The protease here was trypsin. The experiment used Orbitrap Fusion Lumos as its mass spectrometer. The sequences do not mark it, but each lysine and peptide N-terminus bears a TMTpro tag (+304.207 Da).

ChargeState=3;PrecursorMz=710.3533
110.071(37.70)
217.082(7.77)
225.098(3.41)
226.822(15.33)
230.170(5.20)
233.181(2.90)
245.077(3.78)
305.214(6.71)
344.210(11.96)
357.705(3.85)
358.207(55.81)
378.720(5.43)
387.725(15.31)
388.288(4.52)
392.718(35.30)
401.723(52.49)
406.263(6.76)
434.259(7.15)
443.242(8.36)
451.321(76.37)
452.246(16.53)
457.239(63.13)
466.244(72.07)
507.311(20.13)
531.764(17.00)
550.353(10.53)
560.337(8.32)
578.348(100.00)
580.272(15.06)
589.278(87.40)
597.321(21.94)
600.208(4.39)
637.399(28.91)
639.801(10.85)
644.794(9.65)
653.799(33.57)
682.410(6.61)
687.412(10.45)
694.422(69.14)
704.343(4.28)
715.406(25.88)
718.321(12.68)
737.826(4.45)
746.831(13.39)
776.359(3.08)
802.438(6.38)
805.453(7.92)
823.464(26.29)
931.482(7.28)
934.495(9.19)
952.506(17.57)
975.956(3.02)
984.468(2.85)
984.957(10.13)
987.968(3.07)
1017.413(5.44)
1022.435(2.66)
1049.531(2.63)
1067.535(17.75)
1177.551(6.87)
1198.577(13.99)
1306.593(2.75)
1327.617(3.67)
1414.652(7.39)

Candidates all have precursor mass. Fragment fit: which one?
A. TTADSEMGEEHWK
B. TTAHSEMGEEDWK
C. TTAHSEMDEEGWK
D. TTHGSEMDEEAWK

Chosen: C (TTAHSEMDEEGWK).

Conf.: 0.99
Ion assignments: 578.348 [b(3)], 589.278 [b(8)++], 451.321 [y(1)], 466.244 [b(6)++], 694.422 [y(3)], 457.239 [b(6)-H2O++], 358.207 [b(4)++], 401.723 [b(5)++], 110.071 [H immonium], 392.718 [b(5)-H2O++], 653.799 [b(9)++], 637.399 [y(2)], 823.464 [y(4)], 715.406 [b(4)], 507.311 [b(2)], 1067.535 [y(6)], 952.506 [y(5)], 531.764 [b(7)++], 580.272 [b(8)-H2O++], 1198.577 [y(7)], 746.831 [b(11)++], 718.321 [b(10)++], 550.353 [a(3)], 687.412 [a(4)], 644.794 [b(9)-H2O++], 934.495 [y(5)-H2O], 560.337 [b(3)-H2O], 805.453 [y(4)-H2O], 217.082 [internal-SE], 1414.652 [y(9)], 931.482 [b(6)], 1177.551 [b(8)], 406.263 [b(1)], 305.214 [cleaved tag], 802.438 [b(5)], 737.826 [b(11)-H2O++], 245.077 [internal-DE], 1327.617 [y(8)], 225.098 [internal-HS], 776.359 [y(10)++], 1306.593 [b(9)], 1049.531 [y(6)-H2O]